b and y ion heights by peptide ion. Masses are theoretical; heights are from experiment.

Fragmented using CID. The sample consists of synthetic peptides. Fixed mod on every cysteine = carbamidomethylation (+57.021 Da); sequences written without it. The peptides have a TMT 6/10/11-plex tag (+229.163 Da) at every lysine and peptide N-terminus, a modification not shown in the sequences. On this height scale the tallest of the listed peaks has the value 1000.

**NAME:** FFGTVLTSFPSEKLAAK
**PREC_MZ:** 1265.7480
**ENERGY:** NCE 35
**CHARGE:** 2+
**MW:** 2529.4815
m/z       Intensity Annotation
1301.82   1000      y8
1750.05   520       y12
1636.97   510       y11
1535.92   450       y10
894.53    410       b6
781.44    380       b5
1448.89   350       y9
1078.11   260       b16^2
995.58    250       b7
682.38    240       b4
1229.68   230       b9
988.69    190       y5
1082.61   150       b8
1849.12   130       y13
1007.08   120       b14^2
1542.80   110       b12
950.53    100       b13^2
518.35    80        y3
524.31    80        b2
581.33    70        b3
1004.10   70        y15^2
1042.60   70        b15^2
447.31    60        y2
631.43    60        y4
818.99    60        y11^2
875.53    60        y12^2
1204.77   60        y7
1900.06   60        b13
376.28    40        y1
377.24    40        b1
925.06    40        y13^2
975.59    40        y14^2
1117.73   40        y6
1950.17   40        y14
1413.76   30        b11
651.41    20        y8^2
724.95    20        y9^2
768.46    20        y10^2
1326.73   10        b10

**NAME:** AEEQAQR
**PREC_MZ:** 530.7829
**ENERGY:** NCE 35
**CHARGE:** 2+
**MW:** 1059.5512
m/z       Intensity Annotation
886.45    1000      b6
502.27    930       y4
559.29    910       b3
687.35    860       b4
430.25    810       b2
758.39    720       b5
631.32    650       y5
175.12    460       y1
760.36    410       y6
301.21    290       b1
303.18    110       y2
374.21    100       y3
251.64    70        y4^2
380.68    30        y6^2
316.16    20        y5^2

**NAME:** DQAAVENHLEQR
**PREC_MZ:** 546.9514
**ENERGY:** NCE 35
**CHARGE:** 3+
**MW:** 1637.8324
m/z       Intensity Annotation
668.84    1000      b10^2
303.18    810       y2
615.33    670       b4
714.40    380       b5
432.22    360       y3
843.44    350       b6
398.71    310       y6^2
604.32    260       b9^2
957.48    250       b7
682.36    240       y5
796.41    230       y6
341.69    210       y5^2
473.26    190       b2
732.87    170       b11^2
925.45    160       y7
345.20    80        b1
463.23    80        y7^2
512.76    70        y8^2
175.12    50        y1
548.28    40        y9^2
1024.52   40        y8
647.83    30        y11^2
547.78    20        b8^2
273.16    10        y4^2
583.80    10        y10^2

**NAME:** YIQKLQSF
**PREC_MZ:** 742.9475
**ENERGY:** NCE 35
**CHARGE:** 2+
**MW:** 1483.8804
m/z       Intensity Annotation
616.89    1000      b6^2
660.41    630       b7^2
496.32    300       b4^2
393.23    200       b1
552.86    200       b5^2
1092.66   190       y7
979.58    160       y6
506.32    120       b2
851.52    110       y5
634.38    100       b3
1104.72   50        b5
991.63    40        b4

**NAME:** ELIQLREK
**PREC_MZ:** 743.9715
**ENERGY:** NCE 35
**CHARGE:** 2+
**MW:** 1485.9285
m/z       Intensity Annotation
564.87    1000      y7^2
713.44    1000      b4
376.28    579       y1
1111.67   421       b7
556.34    263       b7^2
902.56    263       y5
472.30    211       b2
505.32    211       y2
585.38    211       b3
661.42    211       y3
1128.73   211       y7
359.21    158       b1
982.62    158       b6
508.33    105       y6^2
774.50    105       y4
1015.65   53        y6

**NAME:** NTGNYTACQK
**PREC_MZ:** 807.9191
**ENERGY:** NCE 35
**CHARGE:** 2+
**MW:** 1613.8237
m/z       Intensity Annotation
735.40    1000      y4
500.26    556       y6^2
664.36    556       y3
779.39    444       b5
836.45    444       y5
999.51    444       y6
344.21    333       b1
376.28    333       y1
504.33    333       y2
616.33    333       b4
1111.50   333       b8
445.26    222       b2
502.28    222       b3
636.32    222       y9^2
880.44    222       b6
951.47    222       b7
1170.58   222       y8
1271.63   222       y9
1113.56   111       y7
1239.56   111       b9

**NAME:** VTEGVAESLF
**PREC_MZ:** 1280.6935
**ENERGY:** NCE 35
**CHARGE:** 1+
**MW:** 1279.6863
m/z       Intensity Annotation
915.50    1000      b7
1002.53   870       b8
715.42    620       b5
786.46    560       b6
1115.61   510       b9
616.35    340       b4
559.33    280       b3
430.29    80        b2
952.46    20        y9